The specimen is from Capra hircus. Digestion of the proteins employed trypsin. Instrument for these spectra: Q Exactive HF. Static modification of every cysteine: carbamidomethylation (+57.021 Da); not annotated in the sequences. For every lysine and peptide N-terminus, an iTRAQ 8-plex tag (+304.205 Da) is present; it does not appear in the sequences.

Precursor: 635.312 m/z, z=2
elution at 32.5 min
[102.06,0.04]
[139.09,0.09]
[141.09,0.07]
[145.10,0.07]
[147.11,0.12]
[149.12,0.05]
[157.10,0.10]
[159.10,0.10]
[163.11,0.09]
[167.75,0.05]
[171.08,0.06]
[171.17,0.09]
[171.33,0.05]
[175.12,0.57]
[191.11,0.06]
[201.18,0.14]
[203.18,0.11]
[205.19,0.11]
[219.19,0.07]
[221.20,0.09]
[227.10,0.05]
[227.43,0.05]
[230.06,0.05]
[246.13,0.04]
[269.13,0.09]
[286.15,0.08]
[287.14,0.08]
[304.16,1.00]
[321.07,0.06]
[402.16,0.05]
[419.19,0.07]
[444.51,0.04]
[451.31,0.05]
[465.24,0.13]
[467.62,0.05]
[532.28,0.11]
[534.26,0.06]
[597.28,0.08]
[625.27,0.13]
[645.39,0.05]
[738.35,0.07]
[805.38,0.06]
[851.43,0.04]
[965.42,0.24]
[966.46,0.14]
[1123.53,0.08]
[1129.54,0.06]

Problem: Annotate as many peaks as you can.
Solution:
- 175.12: y1
- 304.16: y2
- 419.19: y3
- 532.28: y4
- 805.38: y6
- 465.24: b1
- 625.27: b2
- 738.35: b3
- 851.43: b4
- 966.46: b5
- 286.15: y2-H2O
- 287.14: y2-NH3
- 402.16: y3-NH3
- 597.28: a2
- 102.06: Imm-E

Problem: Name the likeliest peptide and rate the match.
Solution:
1. CCILDER: 99%

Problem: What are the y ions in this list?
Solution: y1, y2, y3, y4 and y6.